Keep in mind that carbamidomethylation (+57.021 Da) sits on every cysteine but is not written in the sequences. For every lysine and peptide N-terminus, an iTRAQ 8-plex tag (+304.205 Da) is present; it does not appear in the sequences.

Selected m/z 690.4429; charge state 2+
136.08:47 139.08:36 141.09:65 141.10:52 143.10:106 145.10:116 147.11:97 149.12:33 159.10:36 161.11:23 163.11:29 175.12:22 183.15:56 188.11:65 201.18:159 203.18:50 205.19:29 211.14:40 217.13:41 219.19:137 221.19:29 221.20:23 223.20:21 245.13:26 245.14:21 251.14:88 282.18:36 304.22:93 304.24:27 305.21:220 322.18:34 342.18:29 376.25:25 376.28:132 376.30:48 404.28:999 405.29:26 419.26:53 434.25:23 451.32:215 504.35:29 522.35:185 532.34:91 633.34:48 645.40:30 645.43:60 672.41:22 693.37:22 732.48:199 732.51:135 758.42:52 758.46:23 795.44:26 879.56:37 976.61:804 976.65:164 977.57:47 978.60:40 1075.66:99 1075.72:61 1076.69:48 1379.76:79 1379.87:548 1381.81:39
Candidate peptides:
#1 VPFPIAK (confidence 0.98)
Modified residues: only the fixed ones
Chemical formula: C53[13C]14H110N14[15N]2O14
Theoretical neutral mass: 1378.8798 Da
Source protein: NAD-dependent epimerase/dehydratase domain-containing protein (Ahy_B02g058827, A0A445AFH3)
Residues whose order the peaks leave open: P4-I5
Matched peaks:
451.32 → y1
522.35 → y2
732.48 → y4
879.56 → y5
976.61 → y6
404.28 → b1
504.35 → y2-H2O
376.28 → a1
183.15 → int. PI-CO
211.14 → int. PI
217.13 → int. PF-CO
245.13 → int. PF
282.18 → int. PIA
305.21 → tag ion

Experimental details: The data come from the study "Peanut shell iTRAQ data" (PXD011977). The sample material stems from Arachis hypogaea. Proteins were proteolysed with trypsin. For these measurements the instrument was TripleTOF 5600.